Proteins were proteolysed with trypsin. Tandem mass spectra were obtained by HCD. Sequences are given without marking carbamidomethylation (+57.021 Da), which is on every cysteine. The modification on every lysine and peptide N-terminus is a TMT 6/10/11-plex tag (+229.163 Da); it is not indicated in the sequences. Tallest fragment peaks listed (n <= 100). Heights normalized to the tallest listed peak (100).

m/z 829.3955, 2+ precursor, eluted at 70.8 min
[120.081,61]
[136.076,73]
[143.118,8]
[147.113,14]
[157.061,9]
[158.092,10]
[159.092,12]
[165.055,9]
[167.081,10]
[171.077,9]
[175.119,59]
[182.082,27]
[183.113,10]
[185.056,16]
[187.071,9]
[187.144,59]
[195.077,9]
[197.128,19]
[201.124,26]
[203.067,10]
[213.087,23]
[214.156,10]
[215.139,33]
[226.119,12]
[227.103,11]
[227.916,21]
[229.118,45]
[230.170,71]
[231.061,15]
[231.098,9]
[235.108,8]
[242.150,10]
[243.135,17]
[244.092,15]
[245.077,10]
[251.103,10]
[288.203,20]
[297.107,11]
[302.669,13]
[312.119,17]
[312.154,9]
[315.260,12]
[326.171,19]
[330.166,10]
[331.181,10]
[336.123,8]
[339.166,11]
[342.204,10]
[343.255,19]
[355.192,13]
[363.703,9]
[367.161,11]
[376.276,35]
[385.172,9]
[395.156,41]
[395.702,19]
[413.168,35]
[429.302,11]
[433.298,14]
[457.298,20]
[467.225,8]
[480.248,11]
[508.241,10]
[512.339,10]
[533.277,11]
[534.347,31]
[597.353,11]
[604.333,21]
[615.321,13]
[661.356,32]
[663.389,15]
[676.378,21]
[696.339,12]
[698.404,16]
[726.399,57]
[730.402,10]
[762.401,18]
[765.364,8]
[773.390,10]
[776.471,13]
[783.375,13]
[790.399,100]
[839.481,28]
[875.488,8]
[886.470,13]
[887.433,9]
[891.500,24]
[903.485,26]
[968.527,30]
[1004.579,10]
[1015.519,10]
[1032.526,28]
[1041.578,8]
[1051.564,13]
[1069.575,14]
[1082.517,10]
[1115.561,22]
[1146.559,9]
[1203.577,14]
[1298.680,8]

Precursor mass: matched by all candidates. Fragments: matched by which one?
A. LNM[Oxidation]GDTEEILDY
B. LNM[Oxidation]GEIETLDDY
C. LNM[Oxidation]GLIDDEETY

It's B: LNM[Oxidation]GEIETLDDY. Per candidate, the matched b and y ions number 6 for A, 9 for B and 5 for C.

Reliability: near certain
Annotation:
m/z 136.076: imm(Y)
m/z 182.082: y1
m/z 230.170: intact tag
m/z 297.107: y2
m/z 312.154: internal TLD-18
m/z 315.260: a1
m/z 330.166: internal TLD
m/z 343.255: b1
m/z 429.302: a2
m/z 457.298: b2
m/z 597.353: b4-64
m/z 604.333: b3
m/z 661.356: b4
m/z 726.399: b5-64
m/z 762.401: a5
m/z 790.399: b5
m/z 839.481: b6-64
m/z 875.488: a6
m/z 903.485: b6
m/z 968.527: b7-64
m/z 1032.526: b7
m/z 1069.575: b8-64
m/z 1115.561: b8-18